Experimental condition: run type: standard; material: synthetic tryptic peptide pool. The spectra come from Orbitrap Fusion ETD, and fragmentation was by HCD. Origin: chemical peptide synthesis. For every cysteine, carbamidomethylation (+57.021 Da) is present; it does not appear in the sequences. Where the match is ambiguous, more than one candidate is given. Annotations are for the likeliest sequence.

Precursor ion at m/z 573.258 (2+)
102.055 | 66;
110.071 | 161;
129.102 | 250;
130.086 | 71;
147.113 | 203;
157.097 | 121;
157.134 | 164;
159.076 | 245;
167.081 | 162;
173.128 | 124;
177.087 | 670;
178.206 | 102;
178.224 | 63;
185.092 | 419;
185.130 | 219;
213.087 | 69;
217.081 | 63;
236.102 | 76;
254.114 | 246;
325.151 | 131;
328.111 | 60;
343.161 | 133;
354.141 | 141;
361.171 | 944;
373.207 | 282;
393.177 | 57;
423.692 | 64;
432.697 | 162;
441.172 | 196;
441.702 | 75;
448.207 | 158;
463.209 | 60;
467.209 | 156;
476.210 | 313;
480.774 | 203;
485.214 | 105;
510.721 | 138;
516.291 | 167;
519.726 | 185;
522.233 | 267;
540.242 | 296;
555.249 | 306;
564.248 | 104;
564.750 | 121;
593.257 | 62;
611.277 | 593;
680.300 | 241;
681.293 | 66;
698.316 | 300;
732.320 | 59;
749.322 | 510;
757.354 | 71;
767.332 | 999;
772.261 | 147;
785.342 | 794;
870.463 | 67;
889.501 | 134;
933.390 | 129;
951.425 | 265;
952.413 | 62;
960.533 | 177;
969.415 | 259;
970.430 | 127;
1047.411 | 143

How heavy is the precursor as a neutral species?
The m/z less the proton mass (1.00728), all multiplied by 2, is 1144.501 Da.

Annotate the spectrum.
y2 177.087
y4 361.171
y5 448.207
b2 217.081
b3 354.141
b4 441.172
b5 540.242
b6 611.277
b7 698.316
b8 785.342
b8^2 393.177
b9^2 441.702
b10 969.415
b10^2 485.214
y2-H2O 159.076
y4-H2O 343.161
b5-H2O 522.233
b7-H2O 680.300
b8-H2O 767.332
b9-H2O^2 432.697
b10-H2O 951.425
b10-H2O^2 476.210
b11-H2O^2 519.726
a8 757.354
parent-H2O^2 564.248
parent-NH3^2 564.750
int(SP-CO) 157.097
int(SP-H2O) 167.081
int(SP) 185.092
H immonium 110.071
b7-H2O+i 681.293
b10-H2O+i 952.413
b10+i 970.430

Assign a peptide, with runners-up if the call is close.
TDHSVASSPSSA, confident, 99%